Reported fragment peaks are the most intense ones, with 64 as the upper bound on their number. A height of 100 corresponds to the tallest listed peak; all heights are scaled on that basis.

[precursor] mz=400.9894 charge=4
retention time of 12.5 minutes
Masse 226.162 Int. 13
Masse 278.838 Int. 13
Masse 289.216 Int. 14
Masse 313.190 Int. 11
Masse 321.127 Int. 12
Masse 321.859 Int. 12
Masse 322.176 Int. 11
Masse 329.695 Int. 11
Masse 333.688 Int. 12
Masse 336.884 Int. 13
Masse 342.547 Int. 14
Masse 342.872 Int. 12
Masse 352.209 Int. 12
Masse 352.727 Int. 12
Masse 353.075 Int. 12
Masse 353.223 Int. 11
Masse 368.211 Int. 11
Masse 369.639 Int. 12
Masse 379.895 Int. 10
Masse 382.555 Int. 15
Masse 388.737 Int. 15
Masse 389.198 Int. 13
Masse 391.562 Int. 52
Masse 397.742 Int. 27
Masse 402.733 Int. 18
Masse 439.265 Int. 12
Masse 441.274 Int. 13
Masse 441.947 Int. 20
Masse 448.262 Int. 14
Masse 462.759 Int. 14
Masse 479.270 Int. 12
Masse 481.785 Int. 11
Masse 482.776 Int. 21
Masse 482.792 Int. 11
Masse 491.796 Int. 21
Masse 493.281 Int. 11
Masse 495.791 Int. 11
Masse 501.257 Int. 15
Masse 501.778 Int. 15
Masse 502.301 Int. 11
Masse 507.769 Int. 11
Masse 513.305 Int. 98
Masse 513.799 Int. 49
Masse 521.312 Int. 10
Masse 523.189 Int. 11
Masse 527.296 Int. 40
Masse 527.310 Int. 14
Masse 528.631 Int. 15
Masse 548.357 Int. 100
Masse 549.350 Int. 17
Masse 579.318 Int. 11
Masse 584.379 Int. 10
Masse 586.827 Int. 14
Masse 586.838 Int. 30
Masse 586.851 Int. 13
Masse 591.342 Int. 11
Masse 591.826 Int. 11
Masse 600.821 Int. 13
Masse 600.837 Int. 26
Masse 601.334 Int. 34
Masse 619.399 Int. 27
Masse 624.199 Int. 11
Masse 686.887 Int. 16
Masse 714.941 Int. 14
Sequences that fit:
1) RQRQPKTSAFILR: 0.99
Modifications: none | Monoisotopic mass: 1599.9321 Da | Error: -2.3 ppm | Share of listed intensity explained: 30% | Protein: Beta-glucuronidase (Gusb, P12265) | Residues: 607-619
Peak identities:
333.688  b5²⁺
388.737  b6-H2O²⁺
397.742  b6²⁺
439.265  b7-H2O²⁺
441.274  b3
448.262  b7²⁺
482.776  b8-H2O²⁺
527.296  b9²⁺
548.357  y4
591.826  b10-H2O²⁺
600.837  b10²⁺
601.334  b10²⁺ iso1
619.399  y5

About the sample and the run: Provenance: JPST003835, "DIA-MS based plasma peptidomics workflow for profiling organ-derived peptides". Source organism: Mus musculus. Conditions of this sample: material: liver; extract: endogenous peptide extract. Was there a digestion step? No, the peptides were measured without protease treatment. Instrument | timsTOF HT.